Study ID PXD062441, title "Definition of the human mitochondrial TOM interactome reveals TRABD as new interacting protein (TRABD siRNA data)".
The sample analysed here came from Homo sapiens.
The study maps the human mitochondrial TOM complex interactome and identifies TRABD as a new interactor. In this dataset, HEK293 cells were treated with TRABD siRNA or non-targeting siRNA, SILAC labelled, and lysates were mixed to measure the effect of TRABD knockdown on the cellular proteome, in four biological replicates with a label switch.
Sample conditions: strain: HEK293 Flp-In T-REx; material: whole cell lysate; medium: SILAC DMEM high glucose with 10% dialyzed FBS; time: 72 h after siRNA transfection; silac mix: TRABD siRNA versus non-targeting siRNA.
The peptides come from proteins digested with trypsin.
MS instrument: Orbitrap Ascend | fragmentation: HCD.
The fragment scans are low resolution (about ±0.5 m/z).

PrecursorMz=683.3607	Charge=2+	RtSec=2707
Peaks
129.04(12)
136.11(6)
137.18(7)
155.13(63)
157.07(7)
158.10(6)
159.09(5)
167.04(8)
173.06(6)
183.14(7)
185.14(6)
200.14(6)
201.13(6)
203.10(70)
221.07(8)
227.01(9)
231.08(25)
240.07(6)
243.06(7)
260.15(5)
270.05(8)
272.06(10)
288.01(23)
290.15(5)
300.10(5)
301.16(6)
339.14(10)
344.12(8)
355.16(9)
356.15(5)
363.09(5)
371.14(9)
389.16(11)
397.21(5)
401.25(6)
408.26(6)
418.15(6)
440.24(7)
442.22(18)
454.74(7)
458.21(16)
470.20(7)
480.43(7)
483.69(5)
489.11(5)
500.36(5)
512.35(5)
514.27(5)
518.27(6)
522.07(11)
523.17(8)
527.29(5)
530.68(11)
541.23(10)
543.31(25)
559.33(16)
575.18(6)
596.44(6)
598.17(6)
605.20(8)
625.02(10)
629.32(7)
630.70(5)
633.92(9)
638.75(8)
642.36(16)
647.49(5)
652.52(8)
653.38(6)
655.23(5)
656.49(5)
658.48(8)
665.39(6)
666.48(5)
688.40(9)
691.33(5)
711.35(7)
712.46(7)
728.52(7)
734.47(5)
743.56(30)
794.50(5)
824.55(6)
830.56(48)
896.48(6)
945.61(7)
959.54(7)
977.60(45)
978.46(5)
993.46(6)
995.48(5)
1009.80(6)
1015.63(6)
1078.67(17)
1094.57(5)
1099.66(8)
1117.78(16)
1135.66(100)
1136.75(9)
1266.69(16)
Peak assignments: 1135.66: y(11); 203.10: a(2); 155.13: y(1); 830.56: y(8); 977.60: y(9); 743.56: y(7); 231.08: b(2); 543.31: y(5); 288.01: b(3); 442.22: y(4); 1078.67: y(10); 642.36: y(6); 559.33: y(11)-H2O 2+; 1266.69: y(12); 389.16: b(4); 625.02: y(12)-H2O 2+; 633.92: y(12) 2+; 371.14: b(4)-H2O; 355.16: y(3); 1136.75: y(11) isotope; 270.05: b(3)-H2O; 605.20: b(6)-H2O; 137.18: y(1)-H2O; 959.54: y(9)-H2O; 518.27: b(5)-H2O; 993.46: b(10)-H2O; 978.46: y(9) isotope; 260.15: a(3); 1094.57: b(11)-H2O
Interpretation: VMGTFSTVTSTVK(+8) - 99%
Mods: a heavy SILAC label on K13
Elemental formula: C53[13C]6H100N12[15N]2O20S
Monoisotopic mass: 1364.7101 Da
Mass error: -2.4 ppm
Intensity explained: 56%